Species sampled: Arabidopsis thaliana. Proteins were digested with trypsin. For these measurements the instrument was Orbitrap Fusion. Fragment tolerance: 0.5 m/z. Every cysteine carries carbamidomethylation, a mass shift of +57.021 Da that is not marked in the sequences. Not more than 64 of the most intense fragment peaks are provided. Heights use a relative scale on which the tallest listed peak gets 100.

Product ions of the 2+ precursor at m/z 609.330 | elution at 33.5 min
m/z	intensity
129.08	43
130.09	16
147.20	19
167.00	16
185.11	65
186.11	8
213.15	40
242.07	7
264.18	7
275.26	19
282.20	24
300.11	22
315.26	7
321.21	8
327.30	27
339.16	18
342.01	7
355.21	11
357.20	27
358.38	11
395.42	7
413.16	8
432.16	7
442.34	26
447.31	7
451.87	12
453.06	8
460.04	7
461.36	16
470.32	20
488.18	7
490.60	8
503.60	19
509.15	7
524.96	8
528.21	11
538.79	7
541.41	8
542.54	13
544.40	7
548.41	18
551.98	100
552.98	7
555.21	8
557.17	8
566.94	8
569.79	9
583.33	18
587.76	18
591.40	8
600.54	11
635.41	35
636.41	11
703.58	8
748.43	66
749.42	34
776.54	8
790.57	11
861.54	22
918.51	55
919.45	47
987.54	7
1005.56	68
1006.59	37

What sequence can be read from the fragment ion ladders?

Precursor neutral mass is 1216.645 Da (m/z 609.330, charge state 2+).

y series from the C-terminal end, starting value H2O + H+ (19.018):
y1 147.20: +128.18 = K/Q
y2 275.26: +128.06 = K/Q
y3 461.36: +186.10 = W
y4 548.41: +87.05 = S
y5 635.41: +87.00 = S
y6 748.43: +113.02 = L/I
y7 861.54: +113.11 = L/I
y8 918.51: +56.97 = G
y9 1005.56: +87.05 = S
Spacing between the final y ion and MH+: 212.09 = a gap that may be D + P, or L/I + V (this step gives no order)

b series, N-terminal residue first, counted from a proton (1.007):
b2 213.15: +212.14 = a gap that may be D + P, or L/I + V (this step gives no order)
b3 300.11: +86.96 = S
b4 357.20: +57.09 = G
b5 470.32: +113.12 = L/I
b6 583.33: +113.01 = L/I

Putting the steps together: [212.14]SGLLSSW(K/Q)(K/Q). This is not a full sequence. Any L could be I.

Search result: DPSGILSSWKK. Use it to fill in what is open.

212.14: DP, 212.080 by calculation
Peptide mass: 1216.645 Da (calculated).

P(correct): 99%
Labelled peaks:
147.20 → y1
275.26 → y2
461.36 → y3
548.41 → y4
635.41 → y5
748.43 → y6
861.54 → y7
918.51 → y8
460.04 → y8 2+
1005.56 → y9
503.60 → y9 2+
551.98 → y10 2+
213.15 → b2
300.11 → b3
357.20 → b4
470.32 → b5
583.33 → b6
129.08 → y1-H2O
987.54 → y9-H2O
282.20 → b3-H2O
339.16 → b4-H2O
185.11 → a2
600.54 → precursor-H2O 2+
636.41 → y5 isotope
749.42 → y6 isotope
1006.59 → y9 isotope